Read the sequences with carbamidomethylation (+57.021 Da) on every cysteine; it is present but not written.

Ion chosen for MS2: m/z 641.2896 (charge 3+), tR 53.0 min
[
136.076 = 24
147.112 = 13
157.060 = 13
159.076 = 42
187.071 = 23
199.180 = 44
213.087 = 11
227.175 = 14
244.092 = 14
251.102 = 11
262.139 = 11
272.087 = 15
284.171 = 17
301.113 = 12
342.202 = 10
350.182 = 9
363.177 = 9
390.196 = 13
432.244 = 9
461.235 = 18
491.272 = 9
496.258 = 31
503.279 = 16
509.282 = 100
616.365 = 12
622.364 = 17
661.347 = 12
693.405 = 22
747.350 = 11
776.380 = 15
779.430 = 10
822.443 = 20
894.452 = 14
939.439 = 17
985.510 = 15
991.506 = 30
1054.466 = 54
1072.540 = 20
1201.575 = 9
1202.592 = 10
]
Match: DANESGFESYEALPQHK, high
Error: -1.0 ppm; Backbone bonds with an ion: 11 of 16; Organism: Homo sapiens; Precursor neutral mass: 1920.847 Da; Residues the ladder does not order: D1-A2, E4-F7, P14-Q15
Fragment matches: y4 = 509.282; a2 = 159.076; immonium Y = 136.076; b2 = 187.071; y6 = 693.405; y7 = 822.443; y9 = 1072.540; y2 = 284.171; y5 = 622.364; y8 = 985.510; internal NE = 244.092; y1 = 147.112; b3 = 301.113; internal SY = 251.102; y10 = 1201.575; y4-18 = 491.272; internal PQH = 363.177
Probable second peptide in the scan: LLDYDTVAGADK (2+, m/z 640.82): b2 = 227.175; y2 = 262.139; b3 = 342.202; y4 = 390.196; y5 = 461.235; y7 = 661.347; y8 = 776.380; y9 = 939.439; y10 = 1054.466

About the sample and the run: Sample origin: Homo sapiens. The sample: strain: K562; treatment: none (nuclear proteome); extract: nuclear extract, FASP digest; method: label-free, SAX fractionation; fraction: SAX pH 4. The spectra were recorded with HCD fragmentation.